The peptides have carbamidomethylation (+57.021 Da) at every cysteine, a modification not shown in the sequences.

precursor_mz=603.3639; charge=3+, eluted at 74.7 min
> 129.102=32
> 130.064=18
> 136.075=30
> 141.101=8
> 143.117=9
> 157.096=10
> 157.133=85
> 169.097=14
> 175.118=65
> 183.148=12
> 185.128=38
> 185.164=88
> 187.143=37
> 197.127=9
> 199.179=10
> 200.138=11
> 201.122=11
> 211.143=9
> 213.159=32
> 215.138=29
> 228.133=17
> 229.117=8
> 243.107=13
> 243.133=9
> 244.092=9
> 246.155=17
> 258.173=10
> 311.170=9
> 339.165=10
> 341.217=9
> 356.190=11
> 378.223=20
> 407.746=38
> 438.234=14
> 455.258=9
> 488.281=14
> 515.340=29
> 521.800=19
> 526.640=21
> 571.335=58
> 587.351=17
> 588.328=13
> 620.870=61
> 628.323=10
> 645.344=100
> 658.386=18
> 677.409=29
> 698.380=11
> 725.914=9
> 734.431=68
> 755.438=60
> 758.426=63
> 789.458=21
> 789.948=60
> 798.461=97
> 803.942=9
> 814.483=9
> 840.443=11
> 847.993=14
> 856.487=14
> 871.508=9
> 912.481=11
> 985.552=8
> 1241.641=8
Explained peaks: 157.133 = internal AL-CO; 175.118 = y1; 185.128 = internal AL; 185.164 = a2; 200.138 = internal VQ-CO; 201.122 = internal LD-CO; 213.159 = b2; 228.133 = internal VQ; 229.117 = internal LD; 243.107 = internal QN; 258.173 = y4++; 341.217 = b3; 356.190 = internal QNL; 407.746 = y7++; 438.234 = b4-NH3; 455.258 = b4; 515.340 = y4; 521.800 = y9++; 571.335 = y10++; 620.870 = y11++; 677.409 = y12++; 725.914 = y13-NH3++; 734.431 = y13++; 789.458 = y14-H2O++; 789.948 = y14-NH3++; 798.461 = y14++; 814.483 = y7; 847.993 = y15++; 912.481 = y8-NH3
Candidates, best first:
1) LVQNLVVLDALDLARR (high)
PTMs: none
Molecular formula: C80H142N24O23
Calculated mass: 1807.0680 Da
Intensity explained: 58%
Cleavages seen: 10 of 15
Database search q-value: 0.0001
Stretches of unproven order: L8-D9, A10-D12, L13-R15

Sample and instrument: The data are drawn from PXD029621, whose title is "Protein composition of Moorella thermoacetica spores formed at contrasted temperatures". The sample under study is from Moorella thermoacetica ATCC 39073. Enzyme: trypsin. Spectra were acquired by HCD fragmentation; the instrument was Exactive Plus.